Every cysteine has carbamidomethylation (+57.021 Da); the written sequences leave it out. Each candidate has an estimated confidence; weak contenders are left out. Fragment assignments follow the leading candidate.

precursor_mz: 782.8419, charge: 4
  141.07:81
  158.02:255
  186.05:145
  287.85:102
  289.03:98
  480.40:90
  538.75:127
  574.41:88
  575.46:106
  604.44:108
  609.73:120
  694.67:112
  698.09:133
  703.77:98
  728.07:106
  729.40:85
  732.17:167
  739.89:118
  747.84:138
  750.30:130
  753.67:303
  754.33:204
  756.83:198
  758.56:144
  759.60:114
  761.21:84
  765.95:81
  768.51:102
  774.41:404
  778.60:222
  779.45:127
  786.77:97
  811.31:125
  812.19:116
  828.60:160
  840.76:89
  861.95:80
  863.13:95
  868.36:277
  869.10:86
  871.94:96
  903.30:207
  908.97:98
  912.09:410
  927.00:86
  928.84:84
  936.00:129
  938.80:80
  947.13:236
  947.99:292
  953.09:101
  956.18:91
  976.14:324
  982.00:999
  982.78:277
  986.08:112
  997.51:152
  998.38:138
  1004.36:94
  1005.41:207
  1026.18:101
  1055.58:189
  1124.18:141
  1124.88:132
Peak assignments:
158.02  a2 or y1-17
186.05  b2
287.85  y4^2
574.41  y4
754.33  b14^2
778.60  prec-18^4
811.31  y14^2
828.60  y22^3
868.36  y15^2
912.09  y16^2
956.18  b18^2
982.00  y26^3
1055.58  y19^2
1124.18  y20^2
Proposed sequence: NASNQMHVHDTASNDSNSNTNSIDRENR
Certainty: 99%
Mods: none
Calculated mass: 3127.3358 Da
Share of listed intensity explained: 33%
Cleavages seen: 9 of 27
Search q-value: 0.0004
Protein: E3 ubiquitin-protein ligase RING1 (Sce, Q9VB08)
Species: Drosophila melanogaster
Precursor neutral mass: 3127.338 Da

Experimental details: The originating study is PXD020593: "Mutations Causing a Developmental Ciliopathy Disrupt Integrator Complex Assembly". Species listed for the study: Drosophila melanogaster and Homo sapiens. Enzymatic digestion was performed using trypsin. The instrument in this experiment was Orbitrap Fusion. Fragment m/z values are accurate only to about 0.5.